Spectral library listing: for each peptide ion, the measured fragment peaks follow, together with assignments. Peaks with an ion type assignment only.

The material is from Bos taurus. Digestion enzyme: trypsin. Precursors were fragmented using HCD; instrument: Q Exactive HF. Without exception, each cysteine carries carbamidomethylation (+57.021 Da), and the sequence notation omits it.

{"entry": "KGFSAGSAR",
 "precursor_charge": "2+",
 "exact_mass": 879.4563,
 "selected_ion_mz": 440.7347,
 "peak_list": {"120.081": [4.7, "immonium F"], "158.093": [4.6, "y1-NH3"], "168.114": [4.3, "b2-H2O"], "169.097": [7.3, "b2-NH3"], "175.119": [19.6, "y1"], "186.123": [6.9, "b2"], "315.178": [3.9, "b3-H2O"], "316.163": [3.3, "b3-NH3"], "333.188": [2.7, "b3"], "390.209": [9.4, "y4"], "431.724": [3.6, "prec-H2O++"], "432.222": [10.2, "prec-NH3++"], "461.246": [13.7, "y5"], "548.277": [35.8, "b6"], "695.345": [27.7, "y7"], "734.359": [4.0, "y8-H2O"], "735.345": [3.6, "y8-NH3"], "752.366": [100.0, "y8"]}}
Est. probability: 99%

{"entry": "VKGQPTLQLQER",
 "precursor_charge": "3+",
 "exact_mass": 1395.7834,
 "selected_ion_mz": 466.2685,
 "peak_list": {"158.092": [19.0, "y1-NH3"], "175.119": [100.0, "y1"], "211.145": [17.2, "b2-NH3"], "304.162": [15.6, "y2"], "432.221": [47.8, "y3"], "545.304": [87.5, "y4"], "593.343": [20.9, "b6-H2O"], "611.350": [18.0, "b6"], "656.334": [37.0, "y5-NH3"], "673.362": [79.6, "y5"], "786.445": [30.7, "y6"]}}
Est. probability: 99%